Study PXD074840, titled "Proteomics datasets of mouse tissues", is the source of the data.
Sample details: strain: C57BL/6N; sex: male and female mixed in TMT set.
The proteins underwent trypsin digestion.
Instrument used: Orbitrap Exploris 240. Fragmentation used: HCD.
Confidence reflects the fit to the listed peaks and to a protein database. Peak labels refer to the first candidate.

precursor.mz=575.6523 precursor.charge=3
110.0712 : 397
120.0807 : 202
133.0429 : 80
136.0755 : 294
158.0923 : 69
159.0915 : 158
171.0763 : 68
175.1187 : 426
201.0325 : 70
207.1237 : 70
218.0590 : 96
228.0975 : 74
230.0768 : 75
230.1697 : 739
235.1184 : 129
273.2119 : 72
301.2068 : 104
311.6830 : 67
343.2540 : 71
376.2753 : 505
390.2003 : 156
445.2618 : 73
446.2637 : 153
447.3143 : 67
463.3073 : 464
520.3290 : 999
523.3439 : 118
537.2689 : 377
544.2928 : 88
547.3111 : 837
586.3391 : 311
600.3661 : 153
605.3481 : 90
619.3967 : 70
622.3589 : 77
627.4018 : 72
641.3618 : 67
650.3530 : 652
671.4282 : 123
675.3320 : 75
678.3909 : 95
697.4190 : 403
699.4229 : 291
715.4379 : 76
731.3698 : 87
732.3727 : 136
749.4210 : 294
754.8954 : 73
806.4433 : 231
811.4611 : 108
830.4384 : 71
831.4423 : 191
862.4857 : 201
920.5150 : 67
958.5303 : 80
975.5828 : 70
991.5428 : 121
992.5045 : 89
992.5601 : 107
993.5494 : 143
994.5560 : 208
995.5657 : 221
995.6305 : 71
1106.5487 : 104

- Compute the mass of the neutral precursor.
  1723.935 Da, calculated as (m/z − 1.00728) × 3.

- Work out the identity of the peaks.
  376.2753 -> y1 +K(tmt) | 463.3073 -> y2 +S | 520.3290 -> y3 +G | 619.3967 -> y4 +V | 390.2003 -> b1 +(tmt)-C(cam) | 537.2689 -> b2 +F | 650.3530 -> b3 +I | 749.4210 -> b4 +V | 806.4433 -> b5 +G | 992.5045 -> b7 +AD | 1106.5487 -> b8 +N | 831.4423 -> y6-NH3 | 622.3589 -> a3 | 120.0807 -> imm(F) | 133.0429 -> imm(C(cam)) | 230.1697 -> intact tag

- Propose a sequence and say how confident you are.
  - (tmt)-C(cam)FIVGADNVGSK(tmt) | 99%
Further peaks fit a co-eluting peptide: (tmt)-IENIYLR/2 at m/z 575.34, with 175.1187 -> y1 | 586.3391 -> b3 | 678.3909 -> y5 | 699.4229 -> b4 | 862.4857 -> b5